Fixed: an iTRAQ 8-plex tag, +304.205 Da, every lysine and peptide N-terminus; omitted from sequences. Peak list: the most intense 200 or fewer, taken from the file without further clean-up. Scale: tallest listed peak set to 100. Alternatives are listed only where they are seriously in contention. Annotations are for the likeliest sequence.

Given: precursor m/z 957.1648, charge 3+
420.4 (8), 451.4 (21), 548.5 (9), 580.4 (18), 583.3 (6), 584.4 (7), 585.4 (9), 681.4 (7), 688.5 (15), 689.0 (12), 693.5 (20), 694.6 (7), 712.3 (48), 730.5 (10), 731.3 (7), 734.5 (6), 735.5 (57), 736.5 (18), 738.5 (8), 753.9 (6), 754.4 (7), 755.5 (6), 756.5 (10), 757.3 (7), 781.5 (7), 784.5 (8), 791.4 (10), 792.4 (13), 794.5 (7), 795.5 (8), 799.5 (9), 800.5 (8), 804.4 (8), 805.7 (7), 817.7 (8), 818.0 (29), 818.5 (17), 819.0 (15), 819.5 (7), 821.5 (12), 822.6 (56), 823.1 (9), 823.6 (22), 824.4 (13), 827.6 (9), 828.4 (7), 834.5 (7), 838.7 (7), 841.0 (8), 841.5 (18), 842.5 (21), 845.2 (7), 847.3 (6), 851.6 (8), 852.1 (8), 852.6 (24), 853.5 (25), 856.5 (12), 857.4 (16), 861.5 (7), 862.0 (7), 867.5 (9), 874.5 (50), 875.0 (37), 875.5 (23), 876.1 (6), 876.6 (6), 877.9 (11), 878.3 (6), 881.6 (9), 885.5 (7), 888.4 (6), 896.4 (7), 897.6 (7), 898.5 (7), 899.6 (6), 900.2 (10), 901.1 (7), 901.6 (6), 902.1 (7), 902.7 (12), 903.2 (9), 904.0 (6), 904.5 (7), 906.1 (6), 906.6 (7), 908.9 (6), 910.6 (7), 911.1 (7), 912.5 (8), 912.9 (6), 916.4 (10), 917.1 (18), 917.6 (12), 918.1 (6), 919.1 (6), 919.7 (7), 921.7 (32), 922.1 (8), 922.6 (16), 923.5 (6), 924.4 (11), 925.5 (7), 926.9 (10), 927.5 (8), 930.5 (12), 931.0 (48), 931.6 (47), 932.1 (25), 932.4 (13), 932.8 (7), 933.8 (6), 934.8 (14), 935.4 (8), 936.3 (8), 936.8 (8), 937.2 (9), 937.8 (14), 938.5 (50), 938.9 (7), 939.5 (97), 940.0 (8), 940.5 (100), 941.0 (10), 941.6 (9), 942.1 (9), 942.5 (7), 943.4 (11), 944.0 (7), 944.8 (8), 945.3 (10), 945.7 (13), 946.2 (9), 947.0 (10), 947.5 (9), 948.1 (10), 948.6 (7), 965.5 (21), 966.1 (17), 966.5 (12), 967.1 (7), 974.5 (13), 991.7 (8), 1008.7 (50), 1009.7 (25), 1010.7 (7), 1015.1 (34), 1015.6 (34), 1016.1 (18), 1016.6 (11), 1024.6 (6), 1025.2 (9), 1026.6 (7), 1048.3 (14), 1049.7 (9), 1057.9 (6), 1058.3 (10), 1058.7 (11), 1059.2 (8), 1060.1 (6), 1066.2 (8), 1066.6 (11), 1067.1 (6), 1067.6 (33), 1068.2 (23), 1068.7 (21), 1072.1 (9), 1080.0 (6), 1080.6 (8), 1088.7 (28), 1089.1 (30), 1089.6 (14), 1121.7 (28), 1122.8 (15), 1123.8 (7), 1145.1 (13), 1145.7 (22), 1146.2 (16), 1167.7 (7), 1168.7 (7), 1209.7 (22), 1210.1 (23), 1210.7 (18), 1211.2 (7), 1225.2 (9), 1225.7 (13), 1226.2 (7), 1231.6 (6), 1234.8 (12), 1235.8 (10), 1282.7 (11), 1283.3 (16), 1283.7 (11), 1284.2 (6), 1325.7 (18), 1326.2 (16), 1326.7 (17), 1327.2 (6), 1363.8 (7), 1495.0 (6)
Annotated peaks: 451.4 y1; 580.4 y2; 693.5 y3; 822.6 y4; 921.7 y5; 1008.7 y6; 1121.7 y7; 1234.8 y8; 851.6 y12(2+); 902.1 y13(2+); 1067.6 y16(2+); 712.3 y16(3+); 1225.2 y19(2+); 420.4 b1; 735.5 b4; 1066.6 b7; 1167.7 b8; 688.5 b10(2+); 753.9 b11(2+); 818.0 b12(2+); 874.5 b13(2+); 931.0 b14(2+); 974.5 b15(2+); 1088.7 b17(2+); 1145.1 b18(2+); 1209.7 b19(2+); 991.7 y6-NH3; 1015.1 b16-H2O(2+); 694.6 y3 isotope; 736.5 b4 isotope; 1009.7 y6 isotope; 1122.8 y7 isotope; 1235.8 y8 isotope
Assignment: DSLDPSFTHAMQLLSVEIEK isolated at M+1 [likely, 75%]; DSLDPSFTHAMQ(deam)LLSVEIEK [long shot, 15%]; none of these [long shot, 10%]
A deamidated peptide is hard to tell from a heavier isotope of the unmodified one.
Protein: KH domain-containing, RNA-binding, signal transduction-associated protein 1 (Khdrbs1, Q91V33) | Residues: 112-131 | Measured neutral mass: 2868.473 Da (M+1 peak)

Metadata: Organism: Rattus norvegicus. Recorded for this sample: strain: Sprague Dawley; material: primary neonatal cardiomyocytes; treatment: anti-Flag immunoprecipitation; medium: DMEM/F12 with 10% fetal bovine serum; mixed conditions: 3 Flag-MEF2A transfected and 3 non-transfected control IPs. Enzyme: trypsin. Recorded with CID fragmentation (instrument: Orbitrap Fusion). MS2 resolution: low (0.5 m/z tolerance).